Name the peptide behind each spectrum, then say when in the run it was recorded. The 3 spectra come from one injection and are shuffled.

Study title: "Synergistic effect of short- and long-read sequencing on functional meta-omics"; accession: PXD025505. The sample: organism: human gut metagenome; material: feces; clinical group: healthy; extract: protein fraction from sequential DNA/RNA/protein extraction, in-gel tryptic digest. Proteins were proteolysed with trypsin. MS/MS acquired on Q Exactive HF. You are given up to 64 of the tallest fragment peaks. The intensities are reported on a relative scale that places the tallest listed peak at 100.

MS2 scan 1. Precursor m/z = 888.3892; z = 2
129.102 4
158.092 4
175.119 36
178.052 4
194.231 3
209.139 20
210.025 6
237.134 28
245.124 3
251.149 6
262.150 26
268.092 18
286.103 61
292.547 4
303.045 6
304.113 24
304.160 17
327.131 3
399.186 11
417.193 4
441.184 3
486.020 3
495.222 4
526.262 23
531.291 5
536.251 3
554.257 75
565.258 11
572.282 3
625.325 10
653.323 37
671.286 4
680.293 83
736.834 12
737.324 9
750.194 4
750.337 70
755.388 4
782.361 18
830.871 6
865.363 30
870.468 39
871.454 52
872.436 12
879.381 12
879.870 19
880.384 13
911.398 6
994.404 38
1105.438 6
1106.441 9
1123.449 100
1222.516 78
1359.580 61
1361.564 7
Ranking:
  DSTIHVEEN(+0.98)GQSSESR | 0.99
Assigned peaks:
ion	m/z
y1	175.119
y2	262.150
y5	565.258
y7	750.337
y8	865.363
y9	994.404
y10	1123.449
y11	1222.516
y12	1359.580
y12(2+)	680.293
y13(2+)	736.834
y15(2+)	830.871
b3	304.113
b4	417.193
b5	554.257
b6	653.323
b7	782.361
b8	911.398
y1-NH3	158.092
y2-NH3	245.124
y10-H2O	1105.438
y12-H2O(2+)	671.286
b3-H2O	286.103
b4-H2O	399.186
b5-H2O	536.251
a5	526.262
a6	625.325
precursor-H2O(2+)	879.381
precursor-NH3(2+)	879.870
internal HV-CO	209.139
internal HV	237.134
internal IH	251.149
internal HVEE	495.222
RT: 23.6 min

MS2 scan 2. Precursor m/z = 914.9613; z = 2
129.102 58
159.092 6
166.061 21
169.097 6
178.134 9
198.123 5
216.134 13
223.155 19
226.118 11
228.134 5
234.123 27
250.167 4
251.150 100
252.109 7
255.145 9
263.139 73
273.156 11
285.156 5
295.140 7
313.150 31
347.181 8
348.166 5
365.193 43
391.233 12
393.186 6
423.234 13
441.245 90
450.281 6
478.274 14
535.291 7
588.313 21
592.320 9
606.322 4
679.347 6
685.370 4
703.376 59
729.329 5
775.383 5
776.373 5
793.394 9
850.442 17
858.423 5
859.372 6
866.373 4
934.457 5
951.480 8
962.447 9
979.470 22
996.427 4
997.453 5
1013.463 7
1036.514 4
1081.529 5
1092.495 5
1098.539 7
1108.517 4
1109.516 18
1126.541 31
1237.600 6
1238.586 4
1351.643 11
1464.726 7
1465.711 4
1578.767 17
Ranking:
  LHNLNSNWFPAGSKPF | 0.99
Assigned peaks:
ion	m/z
y2	263.139
y3	391.233
y5	535.291
y6	606.322
y7	703.376
y8	850.442
y9	1036.514
y11	1237.600
y13	1464.726
y14	1578.767
y15(2+)	858.423
b2	251.150
b3	365.193
b4	478.274
b5	592.320
b6	679.347
b7	793.394
b8	979.470
b9	1126.541
b12	1351.643
y6-H2O	588.313
y7-H2O	685.370
b3-H2O	347.181
b3-NH3	348.166
b7-H2O	775.383
b7-NH3	776.373
b8-NH3	962.447
b9-H2O	1108.517
b9-NH3	1109.516
a2	223.155
a4	450.281
a8	951.480
a9	1098.539
internal PA	169.097
internal SK-H2O	198.123
internal SK	216.134
internal PAG	226.118
internal NL	228.134
internal HN	252.109
internal GSK-H2O	255.145
internal GSK	273.156
internal PAGS	313.150
internal PAGSK	441.245
imm W	159.092
RT: 66.3 min

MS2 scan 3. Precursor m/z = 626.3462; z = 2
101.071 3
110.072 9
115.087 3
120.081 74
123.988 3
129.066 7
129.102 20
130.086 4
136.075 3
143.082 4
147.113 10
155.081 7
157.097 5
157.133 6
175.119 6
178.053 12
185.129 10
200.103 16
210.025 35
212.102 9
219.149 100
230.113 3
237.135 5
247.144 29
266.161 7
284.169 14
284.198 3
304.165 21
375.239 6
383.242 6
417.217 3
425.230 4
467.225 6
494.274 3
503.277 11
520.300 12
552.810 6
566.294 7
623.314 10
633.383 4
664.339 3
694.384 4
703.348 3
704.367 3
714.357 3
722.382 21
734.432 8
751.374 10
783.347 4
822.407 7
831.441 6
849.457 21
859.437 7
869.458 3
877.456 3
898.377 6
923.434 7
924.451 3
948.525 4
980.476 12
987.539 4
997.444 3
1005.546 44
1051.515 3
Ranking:
  FVGVDTIHVHK | 0.99
Assigned peaks:
ion	m/z
y1	147.113
y2	284.169
y3	383.242
y4	520.300
y5	633.383
y6	734.432
y7	849.457
y7(2+)	425.230
y8	948.525
y9	1005.546
y9(2+)	503.277
y10(2+)	552.810
b2	247.144
b3	304.165
b8	869.458
y1-H2O	129.102
y1-NH3	130.086
y2-H2O	266.161
y7-H2O	831.441
y9-H2O	987.539
y9-H2O(2+)	494.274
a2	219.149
internal VG	157.097
internal HV	237.135
internal DTIH	467.225
imm H	110.072
imm F	120.081
RT: 33.6 min